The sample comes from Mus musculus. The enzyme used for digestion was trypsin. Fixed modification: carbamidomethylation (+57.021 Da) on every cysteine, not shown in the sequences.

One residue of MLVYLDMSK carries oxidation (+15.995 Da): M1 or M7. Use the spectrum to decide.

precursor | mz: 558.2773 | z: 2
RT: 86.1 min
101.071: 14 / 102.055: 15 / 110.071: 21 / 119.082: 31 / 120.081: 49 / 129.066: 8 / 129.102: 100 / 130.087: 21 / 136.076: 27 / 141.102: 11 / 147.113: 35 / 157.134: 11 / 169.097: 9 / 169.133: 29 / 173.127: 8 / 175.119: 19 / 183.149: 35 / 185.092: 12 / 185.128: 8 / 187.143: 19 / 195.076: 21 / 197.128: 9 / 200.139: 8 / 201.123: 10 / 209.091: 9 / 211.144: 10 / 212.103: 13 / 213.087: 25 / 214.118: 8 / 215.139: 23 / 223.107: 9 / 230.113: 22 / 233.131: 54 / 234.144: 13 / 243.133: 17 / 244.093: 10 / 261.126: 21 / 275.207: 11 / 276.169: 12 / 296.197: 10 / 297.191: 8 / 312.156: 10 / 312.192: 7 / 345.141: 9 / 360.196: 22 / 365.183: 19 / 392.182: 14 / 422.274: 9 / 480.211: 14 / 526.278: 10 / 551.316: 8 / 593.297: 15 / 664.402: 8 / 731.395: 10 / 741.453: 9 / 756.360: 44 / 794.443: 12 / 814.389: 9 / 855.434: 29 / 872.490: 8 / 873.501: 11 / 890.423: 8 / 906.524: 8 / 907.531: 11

M1 is the modified position, so the peptide reads M[+15.9949]LVYLDMSK. The modification must be on M1, not on M7, to fit b3 at 360.196, y6 at 756.360 and y7 at 855.434.

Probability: 99%
Peak assignments:
| m/z | ion |
|---|---|
| 129.102 | y1-H2O |
| 130.087 | y1-NH3 |
| 136.076 | immonium Y |
| 147.113 | y1 |
| 197.128 | b2-CH4SO |
| 233.131 | a2 |
| 234.144 | y2 |
| 261.126 | b2 |
| 296.197 | b3-CH4SO |
| 360.196 | b3 |
| 365.183 | y3 |
| 392.182 | int YLD |
| 480.211 | y4 |
| 526.278 | p-CH4SO++ |
| 593.297 | y5 |
| 756.360 | y6 |
| 855.434 | y7 |
Probably mixed in: TQDPAKAPNSPDVLEIEFKK/4 at m/z 557.55, with b2 230.113, y2 275.207, b3 345.141, y3 422.274, y4 551.316, y5 664.402, y7 906.524